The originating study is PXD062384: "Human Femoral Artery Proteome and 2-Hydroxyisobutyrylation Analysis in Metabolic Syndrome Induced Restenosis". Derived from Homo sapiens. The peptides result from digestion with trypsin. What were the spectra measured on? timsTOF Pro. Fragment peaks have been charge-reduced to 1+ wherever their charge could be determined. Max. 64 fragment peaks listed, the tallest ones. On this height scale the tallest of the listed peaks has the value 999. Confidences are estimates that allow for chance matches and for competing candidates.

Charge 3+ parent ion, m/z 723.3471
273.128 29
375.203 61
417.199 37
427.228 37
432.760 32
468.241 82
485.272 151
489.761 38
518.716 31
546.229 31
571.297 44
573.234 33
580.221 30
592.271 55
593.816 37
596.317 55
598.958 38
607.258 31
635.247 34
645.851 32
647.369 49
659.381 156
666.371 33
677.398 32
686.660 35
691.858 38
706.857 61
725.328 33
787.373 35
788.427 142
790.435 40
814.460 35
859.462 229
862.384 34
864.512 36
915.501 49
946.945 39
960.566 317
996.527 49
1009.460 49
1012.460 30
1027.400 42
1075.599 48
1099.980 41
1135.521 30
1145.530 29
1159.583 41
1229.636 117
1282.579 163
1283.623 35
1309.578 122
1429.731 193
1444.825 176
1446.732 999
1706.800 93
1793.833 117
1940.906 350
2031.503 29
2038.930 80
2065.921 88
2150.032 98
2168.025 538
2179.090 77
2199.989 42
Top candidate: LNFSHGSHEYHAESIANVR
Match confidence: fairly confident
Calculated monoisotopic mass: 2167.0195 Da
Error: -0.0 ppm
Bond coverage: 8 of 18
Organism: Homo sapiens
Neutral mass: 2167.019 Da
Order not shown by the fragments: L1-N2, H5-E9, S14-R19
Matched peaks: 375.203: b3; 489.761: y9-H2O^2; 571.297: y10-H2O^2; 659.381: y6; 725.328: b7-H2O; 788.427: y7; 859.462: y8; 862.384: b8-H2O; 996.527: y9; 1009.460: b9; 1159.583: y10; 1309.578: b11; 1706.800: y15; 1793.833: y16; 1940.906: y17; 2168.025: prec